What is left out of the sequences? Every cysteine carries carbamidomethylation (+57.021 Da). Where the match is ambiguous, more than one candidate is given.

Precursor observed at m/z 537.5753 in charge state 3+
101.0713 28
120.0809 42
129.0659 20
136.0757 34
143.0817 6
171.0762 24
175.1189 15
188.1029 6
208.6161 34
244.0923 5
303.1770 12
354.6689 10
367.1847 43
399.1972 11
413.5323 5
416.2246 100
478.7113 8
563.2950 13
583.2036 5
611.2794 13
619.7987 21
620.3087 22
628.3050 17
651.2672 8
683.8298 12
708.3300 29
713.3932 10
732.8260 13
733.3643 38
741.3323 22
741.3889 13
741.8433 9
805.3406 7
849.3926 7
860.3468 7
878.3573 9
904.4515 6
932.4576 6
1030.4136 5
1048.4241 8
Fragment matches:
mz,ion
175.1189,y1 +R
303.1770,y2 +Q
733.3643,y6
367.1847,y6 2+
244.0923,b2 +QD
878.3573,b8
732.8260,y13-H2O 2+
860.3468,b8-H2O
101.0713,a1
Rank 1: QDLSEAM[Oxidation]SMGELQR (confidence 90%)
PTMs: oxidation on M7
Mass error: -2.2 ppm
Cleavages seen: 4 of 13
From protein: ADP-ribosylation factor-like protein 10 (ARL10, Q8N8L6)
Location: 187-200
Protein's organism: Homo sapiens
Neutral mass: 1609.704 Da
Looks chimeric with: ERPSSAIYPSDSFR (3+), giving y5 611.2794, b6 628.3050, y6 708.3300, b7 741.3889, b8 904.4515

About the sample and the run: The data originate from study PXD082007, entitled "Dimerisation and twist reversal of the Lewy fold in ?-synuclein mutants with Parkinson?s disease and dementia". Source species: Homo sapiens. The sample: material: brain; extract: sarkosyl-insoluble fraction; clinical group: Parkinson's disease; method: label-free LC-MS/MS, Q Exactive Plus. Protease used: trypsin. Which fragmentation method? HCD.